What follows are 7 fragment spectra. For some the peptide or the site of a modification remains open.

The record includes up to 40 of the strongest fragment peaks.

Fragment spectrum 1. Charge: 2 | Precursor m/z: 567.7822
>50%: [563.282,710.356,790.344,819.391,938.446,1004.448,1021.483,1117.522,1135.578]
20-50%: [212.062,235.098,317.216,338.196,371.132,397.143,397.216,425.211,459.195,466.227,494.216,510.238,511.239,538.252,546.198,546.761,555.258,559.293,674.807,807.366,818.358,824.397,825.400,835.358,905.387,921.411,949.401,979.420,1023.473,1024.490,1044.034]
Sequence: none found

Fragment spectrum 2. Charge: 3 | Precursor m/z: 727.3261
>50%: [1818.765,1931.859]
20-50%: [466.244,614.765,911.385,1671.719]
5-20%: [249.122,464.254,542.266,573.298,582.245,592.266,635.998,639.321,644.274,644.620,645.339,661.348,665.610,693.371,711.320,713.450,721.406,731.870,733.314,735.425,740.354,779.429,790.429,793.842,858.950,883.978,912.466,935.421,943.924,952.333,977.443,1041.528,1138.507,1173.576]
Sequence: (pyro)-QQAKREAC(cam)SDAM(ox)SGAIDTNK [low, 60%]
Peak identities: y6 661.348, y11 1138.507, y17^2+ 935.421, b11^2+ 614.765, b17 1818.765

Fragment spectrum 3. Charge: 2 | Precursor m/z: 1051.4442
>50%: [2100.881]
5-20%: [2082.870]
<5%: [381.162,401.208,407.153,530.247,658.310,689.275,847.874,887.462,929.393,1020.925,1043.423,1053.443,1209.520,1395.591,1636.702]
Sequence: unassigned

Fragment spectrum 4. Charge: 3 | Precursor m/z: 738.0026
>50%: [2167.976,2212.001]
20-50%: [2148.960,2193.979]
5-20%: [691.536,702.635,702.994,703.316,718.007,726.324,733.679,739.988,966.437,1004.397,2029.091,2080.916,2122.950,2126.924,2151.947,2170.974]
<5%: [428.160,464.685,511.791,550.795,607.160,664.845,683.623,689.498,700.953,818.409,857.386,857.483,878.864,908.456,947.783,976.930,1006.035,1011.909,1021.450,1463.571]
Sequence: MLYEEEIPKSQDTEEENK [low, 50%]
Peak identities: y17 2080.916, precursor 2212.001

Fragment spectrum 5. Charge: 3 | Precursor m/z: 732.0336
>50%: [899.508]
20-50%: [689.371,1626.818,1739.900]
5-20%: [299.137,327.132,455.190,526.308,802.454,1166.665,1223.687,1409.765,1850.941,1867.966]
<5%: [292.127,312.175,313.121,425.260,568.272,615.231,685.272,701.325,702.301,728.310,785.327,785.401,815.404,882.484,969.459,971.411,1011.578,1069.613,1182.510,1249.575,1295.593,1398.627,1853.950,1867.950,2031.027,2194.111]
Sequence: YYQLGC(cam)WGPGLPLYTLHR [high, 99%]
Backbone bonds with an ion: 16 of 17
Peak identities: y2 312.175, y3 425.260, y4 526.308, y5 689.371, y6 802.454, y7 899.508, y9 1069.613, y10 1166.665, y11 1223.687, y12 1409.765, y13^2+ 785.401, y14 1626.818, y15 1739.900, y16 1867.966, y17 2031.027, b2 327.132, b3 455.190, b4 568.272, b6 785.327, b7 971.411, b10 1182.510, b11 1295.593, y7-NH3 882.484, y16-NH3 1850.941, a2 299.137, internal-YQ 292.127

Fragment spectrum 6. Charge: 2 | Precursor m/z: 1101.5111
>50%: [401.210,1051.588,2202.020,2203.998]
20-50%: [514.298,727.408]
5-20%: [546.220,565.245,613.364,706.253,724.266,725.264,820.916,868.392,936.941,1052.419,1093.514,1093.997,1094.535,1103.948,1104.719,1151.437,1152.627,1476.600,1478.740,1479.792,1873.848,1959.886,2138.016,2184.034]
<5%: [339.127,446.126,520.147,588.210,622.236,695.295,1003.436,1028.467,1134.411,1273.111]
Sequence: ELSSM(ox)C(cam)PNDTPQVNVLPER [high, 99%]
Backbone bonds with an ion: 9 of 18
Peak identities: y3 401.210, y4 514.298, y5 613.364, y6 727.408, y9 1051.588, y10 1152.627, y13 1478.740, y16^2+ 936.941, y17 1959.886, b6 724.266, b10 1151.437, y18-NH3^2+ 1028.467, b5-H2O 546.220, b6-H2O 706.253, b10-NH3 1134.411, precursor 2202.020

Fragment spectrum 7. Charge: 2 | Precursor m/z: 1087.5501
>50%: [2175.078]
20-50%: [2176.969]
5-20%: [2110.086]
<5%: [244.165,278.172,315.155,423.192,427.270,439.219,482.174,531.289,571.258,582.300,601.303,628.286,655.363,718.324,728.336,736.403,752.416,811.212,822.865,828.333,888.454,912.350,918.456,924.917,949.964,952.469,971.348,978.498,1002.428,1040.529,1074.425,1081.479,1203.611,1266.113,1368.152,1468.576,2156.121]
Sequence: KLQWM(ox)AGGTFTGEALQYTR [low, 60%]
Peak identities: b8 888.454, b17^2+ 949.964

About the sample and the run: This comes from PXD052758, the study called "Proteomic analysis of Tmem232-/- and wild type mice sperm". The sample comes from Mus musculus. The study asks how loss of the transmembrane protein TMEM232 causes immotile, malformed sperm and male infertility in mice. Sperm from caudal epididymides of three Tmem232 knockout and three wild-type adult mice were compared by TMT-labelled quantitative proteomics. The peptides come from proteins digested with trypsin. Spectrometer: timsTOF Pro. These are deconvoluted peaks, so an ion of higher charge, the precursor included, can appear at its 1+ m/z.